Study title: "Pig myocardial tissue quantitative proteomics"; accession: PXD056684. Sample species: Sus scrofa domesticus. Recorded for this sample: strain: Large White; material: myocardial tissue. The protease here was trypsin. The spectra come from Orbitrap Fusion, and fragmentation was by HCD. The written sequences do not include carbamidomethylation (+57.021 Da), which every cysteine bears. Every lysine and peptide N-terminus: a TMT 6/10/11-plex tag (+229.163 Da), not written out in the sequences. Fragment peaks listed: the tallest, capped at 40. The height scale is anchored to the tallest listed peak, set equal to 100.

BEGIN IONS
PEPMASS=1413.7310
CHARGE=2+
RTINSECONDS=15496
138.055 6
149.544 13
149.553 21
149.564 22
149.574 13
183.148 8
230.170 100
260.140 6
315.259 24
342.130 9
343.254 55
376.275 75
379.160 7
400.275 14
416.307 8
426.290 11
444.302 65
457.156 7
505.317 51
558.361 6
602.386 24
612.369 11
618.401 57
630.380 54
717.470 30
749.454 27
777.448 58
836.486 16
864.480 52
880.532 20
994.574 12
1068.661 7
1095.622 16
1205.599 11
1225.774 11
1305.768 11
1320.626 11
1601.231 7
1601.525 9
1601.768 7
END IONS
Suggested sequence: LTWFSPEDDGGSPITNYVIEK (0.99)
Mods: only the fixed ones; Elemental formula: C124[13C]8H198N26[15N]2O40; Monoisotopic mass: 2825.4529 Da; Share of listed intensity explained: 85%; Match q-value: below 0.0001; Measured neutral mass: 2825.447 Da; Order not fixed by the main ion series: P6-D8, G10-S12, P13-I14
Fragment annotation: 230.170 -> whole tag, 315.259 -> a1, 342.130 -> PED internal, 343.254 -> b1, 376.275 -> y1, 379.160 -> TNY internal, 416.307 -> a2, 426.290 -> b2-H2O, 444.302 -> b2, 457.156 -> PEDD internal, 505.317 -> y2, 602.386 -> a3, 612.369 -> b3-H2O, 618.401 -> y3, 630.380 -> b3, 717.470 -> y4, 749.454 -> a4, 777.448 -> b4, 836.486 -> a5, 864.480 -> b5, 880.532 -> y5, 994.574 -> y6, 1095.622 -> y7, 1205.599 -> b8, 1305.768 -> y9, 1320.626 -> b9